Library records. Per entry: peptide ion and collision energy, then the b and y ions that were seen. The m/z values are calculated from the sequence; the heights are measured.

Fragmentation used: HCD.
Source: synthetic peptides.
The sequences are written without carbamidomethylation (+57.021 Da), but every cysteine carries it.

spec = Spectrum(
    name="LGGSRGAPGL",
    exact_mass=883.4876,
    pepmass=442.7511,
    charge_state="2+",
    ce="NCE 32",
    mz_values=[132.10,171.11,189.12,286.18,300.17,348.69,377.20,471.27,528.29,570.34,599.33,657.37,714.39,753.40,771.41],
    intensity_values=[9,7,2,36,2,2,2,2,5,1,49,3,27,29,100],
    annotation=["y1","b2","y2","y3","b7²⁺","b8²⁺","b9²⁺","b5","b6","y6","b7","y7","y8","b9","y9"]
)

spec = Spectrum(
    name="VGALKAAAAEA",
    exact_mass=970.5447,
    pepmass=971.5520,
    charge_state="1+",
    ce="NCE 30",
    mz_values=[157.10,228.13,341.22,469.31,540.35,611.39,631.34,682.42,744.43,753.46,882.50],
    intensity_values=[5,69,40,28,100,93,28,89,6,70,50],
    annotation=["b2","b3","b4","b5","b6","b7","y7","b8","y8","b9","b10"]
)

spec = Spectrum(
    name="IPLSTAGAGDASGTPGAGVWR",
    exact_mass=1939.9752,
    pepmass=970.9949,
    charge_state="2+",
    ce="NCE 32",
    mz_values=[175.12,211.14,324.23,411.26,742.40,900.47,914.45,987.50,1058.54,1173.56,1230.59,1301.62,1358.64,1429.68,1530.73,1617.76,1730.85],
    intensity_values=[15,66,14,21,69,21,25,37,77,16,84,38,100,37,30,49,14],
    annotation=["y1","b2","b3","b4","y7","y9","y20²⁺","y10","y11","y12","y13","y14","y15","y16","y17","y18","y19"]
)

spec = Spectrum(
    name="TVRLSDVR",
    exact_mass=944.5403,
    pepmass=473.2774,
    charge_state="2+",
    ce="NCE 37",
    mz_values=[175.12,201.12,274.19,357.22,476.25,557.34,589.33,672.37,771.44],
    intensity_values=[19,5,100,5,2,2,6,56,1],
    annotation=["y1","b2","y2","b3","y4","b5","y5","b6","b7"]
)

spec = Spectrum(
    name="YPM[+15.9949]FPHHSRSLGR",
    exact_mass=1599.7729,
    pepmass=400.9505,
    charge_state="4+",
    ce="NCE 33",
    mz_values=[175.12,232.14,271.49,317.17,338.20,345.22,349.52,398.55,406.73,432.26,447.56,475.26,479.91,523.78,597.32,670.84,812.45],
    intensity_values=[13,1,8,8,15,1,15,6,32,4,2,25,14,100,63,13,4],
    annotation=["y1","y2","y7³⁺","y8³⁺","y6²⁺","y3","y9³⁺","y10³⁺","y7²⁺","y4","y11³⁺","y8²⁺","y12³⁺","y9²⁺","y10²⁺","y11²⁺","y7"]
)

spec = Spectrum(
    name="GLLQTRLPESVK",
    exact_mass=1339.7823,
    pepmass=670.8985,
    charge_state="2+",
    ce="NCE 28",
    mz_values=[147.11,171.11,246.18,284.20,333.21,412.26,462.26,529.30,548.31,559.31,585.85,597.85,642.39,669.40,672.39,782.49,929.54,1008.58,1057.60,1095.62,1194.68],
    intensity_values=[85,23,29,20,63,5,4,21,26,53,66,12,6,29,21,53,30,68,37,60,100],
    annotation=["y1","b2","y2","b3","y3","b4","y4","y9²⁺","b10²⁺","y5","y10²⁺","b11²⁺","y11²⁺","b6","y6","b7","y8","b9","y9","b10","b11"]
)